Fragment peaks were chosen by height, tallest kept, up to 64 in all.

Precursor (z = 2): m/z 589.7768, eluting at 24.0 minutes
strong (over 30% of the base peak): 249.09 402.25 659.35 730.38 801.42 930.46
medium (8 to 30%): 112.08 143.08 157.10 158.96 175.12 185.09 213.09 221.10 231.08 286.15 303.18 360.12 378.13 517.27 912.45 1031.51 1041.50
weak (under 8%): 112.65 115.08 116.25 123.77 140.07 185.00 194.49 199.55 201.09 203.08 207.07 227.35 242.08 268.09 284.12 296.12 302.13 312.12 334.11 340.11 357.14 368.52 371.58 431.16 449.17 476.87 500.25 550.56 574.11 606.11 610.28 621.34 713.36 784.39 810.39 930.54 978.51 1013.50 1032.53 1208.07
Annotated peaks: y1+ = 175.12, y2+ = 303.18, y3+ = 402.25, y4+ = 517.27, y6+ = 659.35, y7+ = 730.38, y8+ = 801.42, y9+ = 930.46, y10+ = 1031.51, b2+ = 249.09, b3+ = 378.13, b4+ = 449.17, y2-NH3+ = 286.15, y4-NH3+ = 500.25, y7-NH3+ = 713.36, y8-NH3+ = 784.39, y9-H2O+ = 912.45, y10-H2O+ = 1013.50, b2-CH4SO+ = 185.09, b2-H2O+ = 231.08, b3-H2O+ = 360.12, b4-H2O+ = 431.16, a2+ = 221.10, internal AA = 143.08, internal EA = 201.09, internal TEA-H2O = 284.12, internal TEA = 302.13
Sequence: M(ox)TEAAAADVQR
Probability correct: 99%
Close rivals: nothing close
Mods: oxidation on M1 | Theoretical neutral mass: 1177.5397 Da | Precursor mass error: -0.6 ppm | Explained intensity: 75% | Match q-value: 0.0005 | Source protein: Cytosolic non-specific dipeptidase (Cndp2, Q6Q0N1) | Residues: 44-54 | Species: Rattus norvegicus | Observed mass: 1177.539 Da | Order not fixed by the main ion series: none

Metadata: The sample derives from Rattus norvegicus. Sample conditions: material: hippocampus; time: young adult (8 weeks old at start); tmt mix: ethanol gavage and water gavage rats; fraction: 19. Cleaved with trypsin. The spectra were recorded on Q Exactive HF.